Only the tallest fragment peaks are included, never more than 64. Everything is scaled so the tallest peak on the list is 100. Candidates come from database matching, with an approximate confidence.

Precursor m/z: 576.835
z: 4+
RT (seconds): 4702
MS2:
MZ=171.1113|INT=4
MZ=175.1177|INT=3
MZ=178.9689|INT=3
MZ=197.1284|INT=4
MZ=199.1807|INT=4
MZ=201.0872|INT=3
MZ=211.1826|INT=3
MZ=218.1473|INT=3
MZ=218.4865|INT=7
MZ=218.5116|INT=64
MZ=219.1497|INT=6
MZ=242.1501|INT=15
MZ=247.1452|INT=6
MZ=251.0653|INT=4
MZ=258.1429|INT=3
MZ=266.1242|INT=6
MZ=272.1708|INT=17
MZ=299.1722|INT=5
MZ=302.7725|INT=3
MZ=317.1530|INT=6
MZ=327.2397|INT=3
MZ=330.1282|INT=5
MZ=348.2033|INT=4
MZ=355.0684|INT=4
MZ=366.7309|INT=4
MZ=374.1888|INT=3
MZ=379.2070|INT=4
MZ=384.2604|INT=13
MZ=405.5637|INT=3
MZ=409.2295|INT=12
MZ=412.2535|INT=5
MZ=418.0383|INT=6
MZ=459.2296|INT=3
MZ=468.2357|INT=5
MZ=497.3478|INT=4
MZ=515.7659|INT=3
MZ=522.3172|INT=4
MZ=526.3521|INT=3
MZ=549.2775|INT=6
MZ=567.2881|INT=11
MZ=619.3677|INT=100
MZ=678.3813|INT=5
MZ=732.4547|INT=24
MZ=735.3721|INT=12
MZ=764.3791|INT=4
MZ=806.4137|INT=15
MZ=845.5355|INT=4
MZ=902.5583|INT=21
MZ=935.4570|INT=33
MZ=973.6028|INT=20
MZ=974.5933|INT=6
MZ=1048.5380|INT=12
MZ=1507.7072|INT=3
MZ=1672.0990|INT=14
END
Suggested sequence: GAHLSTPAAELLGIAGLLPIHPR
Certainty: confident
Close rivals: none in contention
PTMs: none; Molecular formula: C105H174N30O28; Calculated mass: 2303.3114 Da; Intensity explained: 65%; Cleavages seen: 16 of 22; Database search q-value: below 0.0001; Species: Drosophila melanogaster; Observed mass: 2303.311 Da
Fragment assignments: y1 175.1177; y2 272.1708; y3 409.2295; y4 522.3172; y5 619.3677; y6 732.4547; y6^2 366.7309; y7 845.5355; y8 902.5583; y9 973.6028; b3 266.1242; b4 379.2070; b6 567.2881; b8 735.3721; b9 806.4137; b10 935.4570; b10^2 468.2357; b11 1048.5380; b21^3 678.3813; b6-18 549.2775; b10-18^2 459.2296; b11-18^2 515.7659; int LG 171.1113; int AE 201.0872; int GIA 242.1501; int GIAG 299.1722; int PIH 348.2033

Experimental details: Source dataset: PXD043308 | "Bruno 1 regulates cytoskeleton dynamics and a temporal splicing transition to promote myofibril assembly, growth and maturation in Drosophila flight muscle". Sample: Drosophila melanogaster. The study examines how the CELF family RNA-binding protein Bruno 1 (Bru1) controls myofibril assembly, growth and maturation and a developmental splicing transition in Drosophila indirect flight muscle. Whole-proteome label-free mass spectrometry compared control (w1118) and bru1 mutant (bru1M2) flight muscle at 72 h after puparium formation and in 1-day adults, with 4 biological replicates per genotype, alongside mRNA-Seq. The peptides result from digestion with trypsin. Acquired on Q Exactive HF with HCD.